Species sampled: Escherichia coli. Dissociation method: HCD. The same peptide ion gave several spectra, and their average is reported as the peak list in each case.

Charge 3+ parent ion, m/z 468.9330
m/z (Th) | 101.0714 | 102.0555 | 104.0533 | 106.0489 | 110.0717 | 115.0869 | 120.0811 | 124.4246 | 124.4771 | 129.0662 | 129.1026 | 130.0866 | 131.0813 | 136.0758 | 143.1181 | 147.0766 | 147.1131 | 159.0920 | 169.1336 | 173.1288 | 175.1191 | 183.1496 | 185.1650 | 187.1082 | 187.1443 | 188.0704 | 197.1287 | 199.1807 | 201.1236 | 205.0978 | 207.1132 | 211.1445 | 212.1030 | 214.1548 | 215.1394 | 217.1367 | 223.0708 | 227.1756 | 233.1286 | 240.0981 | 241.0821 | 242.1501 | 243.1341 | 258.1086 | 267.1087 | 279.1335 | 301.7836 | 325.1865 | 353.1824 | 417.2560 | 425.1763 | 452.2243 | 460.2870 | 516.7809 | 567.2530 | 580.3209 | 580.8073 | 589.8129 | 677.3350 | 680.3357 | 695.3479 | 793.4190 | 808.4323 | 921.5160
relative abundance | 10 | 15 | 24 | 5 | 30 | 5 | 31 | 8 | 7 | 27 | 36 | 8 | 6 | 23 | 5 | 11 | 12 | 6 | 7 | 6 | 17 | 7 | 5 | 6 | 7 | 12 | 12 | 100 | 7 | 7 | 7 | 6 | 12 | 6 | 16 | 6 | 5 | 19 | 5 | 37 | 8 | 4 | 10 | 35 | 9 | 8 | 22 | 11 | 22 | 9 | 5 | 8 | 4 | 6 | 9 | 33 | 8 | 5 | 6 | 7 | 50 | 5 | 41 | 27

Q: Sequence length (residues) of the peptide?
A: It has 11 residues.

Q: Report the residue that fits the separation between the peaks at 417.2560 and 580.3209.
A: A residue mass of 163.0633, that of tyrosine (Y), matches the observed gap of 163.0649.

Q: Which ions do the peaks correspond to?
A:
y1 +K	147.11
y3 +NR	417.26
y4 +Y	580.32
y5 +D	695.35
y6 +L	808.43
y7 +L	921.52
y9^2+ +EQ	589.81
b2 +LI	227.18
y1-H2O	129.10
y1-NH3	130.09
y5-H2O	677.34
y8-NH3^2+	516.78
y9-H2O^2+	580.81
a2	199.18
Q immonium	101.07
E immonium	102.06
Y immonium	136.08

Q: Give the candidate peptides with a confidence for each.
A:
1) LIEQLLDYNRK	near certain